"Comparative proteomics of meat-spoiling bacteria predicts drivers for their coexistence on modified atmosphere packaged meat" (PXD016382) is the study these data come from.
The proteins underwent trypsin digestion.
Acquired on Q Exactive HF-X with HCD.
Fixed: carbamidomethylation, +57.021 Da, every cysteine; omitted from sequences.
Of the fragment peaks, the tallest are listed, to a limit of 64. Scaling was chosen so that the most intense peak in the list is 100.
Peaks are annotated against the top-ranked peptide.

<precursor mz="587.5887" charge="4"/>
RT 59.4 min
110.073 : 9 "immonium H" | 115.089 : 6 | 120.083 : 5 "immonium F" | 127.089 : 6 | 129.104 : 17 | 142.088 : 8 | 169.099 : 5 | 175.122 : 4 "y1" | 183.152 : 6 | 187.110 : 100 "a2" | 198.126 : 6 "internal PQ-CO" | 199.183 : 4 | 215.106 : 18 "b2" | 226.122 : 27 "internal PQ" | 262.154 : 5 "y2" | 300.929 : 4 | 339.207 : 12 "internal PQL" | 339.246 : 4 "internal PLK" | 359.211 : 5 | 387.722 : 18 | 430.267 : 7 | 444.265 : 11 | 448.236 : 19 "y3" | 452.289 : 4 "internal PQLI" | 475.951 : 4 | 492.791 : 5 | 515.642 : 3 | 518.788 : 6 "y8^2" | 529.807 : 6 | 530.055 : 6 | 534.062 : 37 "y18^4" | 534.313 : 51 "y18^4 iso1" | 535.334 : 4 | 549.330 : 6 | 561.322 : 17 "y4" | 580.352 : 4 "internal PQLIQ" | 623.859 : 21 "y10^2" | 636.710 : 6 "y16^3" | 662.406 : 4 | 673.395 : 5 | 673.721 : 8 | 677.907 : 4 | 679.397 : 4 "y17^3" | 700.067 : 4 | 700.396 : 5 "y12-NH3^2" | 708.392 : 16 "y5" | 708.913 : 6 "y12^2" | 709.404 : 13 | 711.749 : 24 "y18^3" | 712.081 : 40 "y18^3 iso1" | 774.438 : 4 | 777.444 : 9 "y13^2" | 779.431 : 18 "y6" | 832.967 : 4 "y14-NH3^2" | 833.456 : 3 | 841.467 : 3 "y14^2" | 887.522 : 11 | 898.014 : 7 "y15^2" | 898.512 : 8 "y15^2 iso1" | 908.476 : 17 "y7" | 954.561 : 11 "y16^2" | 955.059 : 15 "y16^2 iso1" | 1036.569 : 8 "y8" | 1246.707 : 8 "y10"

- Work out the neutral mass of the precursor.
  Multiplying (m/z − 1.00728) by 4 gives a neutral mass of 2346.326 Da.

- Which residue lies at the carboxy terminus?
  R, that is, arginine.

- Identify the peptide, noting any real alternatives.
  * DVPQLIQHGLPLKEAFLWSR 99%